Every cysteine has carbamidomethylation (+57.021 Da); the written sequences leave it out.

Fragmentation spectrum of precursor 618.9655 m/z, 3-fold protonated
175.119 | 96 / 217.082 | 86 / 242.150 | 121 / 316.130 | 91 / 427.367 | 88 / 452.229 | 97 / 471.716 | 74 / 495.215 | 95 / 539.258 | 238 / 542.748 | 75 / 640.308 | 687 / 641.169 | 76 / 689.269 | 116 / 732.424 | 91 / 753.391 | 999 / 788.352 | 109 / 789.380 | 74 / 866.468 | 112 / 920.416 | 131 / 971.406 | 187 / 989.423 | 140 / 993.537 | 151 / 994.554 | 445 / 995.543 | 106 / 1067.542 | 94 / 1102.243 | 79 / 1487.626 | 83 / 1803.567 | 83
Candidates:
  TDEASQGVNSILTSYNR | 99%
Precursor mass error: -0.5 ppm
Intensity explained: 61%
Bonds covered: 9 of 16
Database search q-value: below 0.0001
Stretches of unproven order: T1-D2, E3-G7, N9-S10, Y15-N16
Peak annotations: y1 at 175.119 | b2 at 217.082 | y3 at 452.229 | y4 at 539.258 | y5 at 640.308 | b7 at 689.269 | y6 at 753.391 | b8 at 788.352 | y7 at 866.468 | b10-H2O at 971.406 | b10 at 989.423 | y9 at 1067.542

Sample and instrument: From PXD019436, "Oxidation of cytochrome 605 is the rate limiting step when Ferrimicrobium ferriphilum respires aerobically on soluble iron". The sample is from Ferrimicrobium acidiphilum DSM 19497. Experimental condition: strain: DSM 19497; material: cells. The digestion used trypsin. Instrument and fragmentation method: Orbitrap Fusion, HCD.